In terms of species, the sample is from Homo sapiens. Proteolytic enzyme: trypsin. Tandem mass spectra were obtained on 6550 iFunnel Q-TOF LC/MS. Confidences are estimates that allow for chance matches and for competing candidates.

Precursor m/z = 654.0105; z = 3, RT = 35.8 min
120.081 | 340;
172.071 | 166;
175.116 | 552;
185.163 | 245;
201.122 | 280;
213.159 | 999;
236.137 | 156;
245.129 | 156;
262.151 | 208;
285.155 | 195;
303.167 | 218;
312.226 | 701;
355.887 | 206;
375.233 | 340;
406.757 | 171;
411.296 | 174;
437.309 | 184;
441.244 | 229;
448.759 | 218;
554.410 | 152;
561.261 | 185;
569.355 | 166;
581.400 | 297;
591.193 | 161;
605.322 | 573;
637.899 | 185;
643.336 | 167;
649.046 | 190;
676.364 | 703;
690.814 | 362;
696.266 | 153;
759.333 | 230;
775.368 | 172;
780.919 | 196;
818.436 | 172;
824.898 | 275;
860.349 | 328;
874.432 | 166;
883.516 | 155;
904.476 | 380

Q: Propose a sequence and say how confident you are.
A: VLVVGLGNSGC(+57.02)DIATELSR
Chance of being right: 99%
Runners-up: none found

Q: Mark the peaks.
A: 172.071 internal GN; 175.116 y1+; 185.163 a2+; 201.122 internal LS; 213.159 b2+; 245.129 y2-NH3+; 262.151 y2+; 285.155 internal LGN; 303.167 y5++; 312.226 b3+; 375.233 y3+; 411.296 b4+; 561.261 y10++; 581.400 b6+; 605.322 y5+; 676.364 y6+; 775.368 y15++; 824.898 y16++; 874.432 y17++; 904.476 y8+

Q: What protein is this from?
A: Flavin-containing monooxygenase 3 (FMO3, P31513), residues 187 to 205.

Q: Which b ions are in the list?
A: b2, b3, b4 and b6.

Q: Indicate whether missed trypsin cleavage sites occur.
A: Zero.

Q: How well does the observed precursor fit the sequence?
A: With a calculated m/z of 654.0105, the error comes to +0.1 ppm.